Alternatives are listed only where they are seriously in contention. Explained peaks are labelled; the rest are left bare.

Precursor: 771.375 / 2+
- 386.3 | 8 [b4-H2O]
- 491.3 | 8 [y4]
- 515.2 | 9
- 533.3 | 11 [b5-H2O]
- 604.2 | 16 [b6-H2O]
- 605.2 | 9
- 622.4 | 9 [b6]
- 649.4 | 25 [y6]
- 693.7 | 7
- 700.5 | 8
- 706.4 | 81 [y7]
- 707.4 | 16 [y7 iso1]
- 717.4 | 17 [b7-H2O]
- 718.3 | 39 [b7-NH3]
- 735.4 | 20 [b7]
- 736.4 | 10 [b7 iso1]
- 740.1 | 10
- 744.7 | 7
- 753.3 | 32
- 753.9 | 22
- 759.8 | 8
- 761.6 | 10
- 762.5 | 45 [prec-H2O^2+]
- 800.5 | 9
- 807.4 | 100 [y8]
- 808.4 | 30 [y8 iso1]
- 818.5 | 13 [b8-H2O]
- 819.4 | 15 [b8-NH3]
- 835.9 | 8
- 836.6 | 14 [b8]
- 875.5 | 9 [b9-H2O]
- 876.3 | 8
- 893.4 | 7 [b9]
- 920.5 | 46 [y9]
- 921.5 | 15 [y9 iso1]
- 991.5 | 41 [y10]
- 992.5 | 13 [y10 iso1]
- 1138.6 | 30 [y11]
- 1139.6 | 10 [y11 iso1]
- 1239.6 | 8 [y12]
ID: SNTTFAITGGTDQTK
Reliability: 99%
Elemental formula: C64H104N18O26 | Calculated monoisotopic mass: 1540.7369 Da | Intensity explained: 82% | Bond coverage: 8 of 14 | Stretches of unproven order: S1-T3, G10-T11, D12-K15

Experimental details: The study covers Bathymodiolus thermophilus and Bathymodiolus azoricus. Recorded for this sample: material: gill tissue. Protease used: trypsin. The fragment scans are low resolution (about ±0.5 m/z).